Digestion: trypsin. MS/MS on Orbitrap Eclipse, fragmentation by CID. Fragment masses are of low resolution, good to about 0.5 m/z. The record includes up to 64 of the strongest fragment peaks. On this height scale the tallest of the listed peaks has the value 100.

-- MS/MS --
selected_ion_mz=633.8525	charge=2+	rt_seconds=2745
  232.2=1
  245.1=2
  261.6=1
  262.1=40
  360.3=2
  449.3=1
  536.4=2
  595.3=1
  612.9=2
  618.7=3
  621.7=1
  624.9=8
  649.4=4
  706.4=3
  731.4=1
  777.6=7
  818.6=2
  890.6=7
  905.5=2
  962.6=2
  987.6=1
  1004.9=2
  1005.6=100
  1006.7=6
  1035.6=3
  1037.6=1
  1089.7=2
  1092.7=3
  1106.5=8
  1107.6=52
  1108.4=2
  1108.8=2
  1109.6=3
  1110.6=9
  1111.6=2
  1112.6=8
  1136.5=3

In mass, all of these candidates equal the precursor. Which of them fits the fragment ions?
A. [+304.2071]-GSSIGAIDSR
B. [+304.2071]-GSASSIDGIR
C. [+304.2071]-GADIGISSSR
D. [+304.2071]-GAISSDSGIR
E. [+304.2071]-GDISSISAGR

A: [+304.2071]-GSSIGAIDSR.

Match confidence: 99%
Peak assignments: y2-NH3 (245.1), y2 (262.1), b3 (536.4), parent-H2O++ (624.9), b4 (649.4), b5 (706.4), b6 (777.6), b7 (890.6), b8 (1005.6), b8 isotope (1006.7), b9 (1092.7)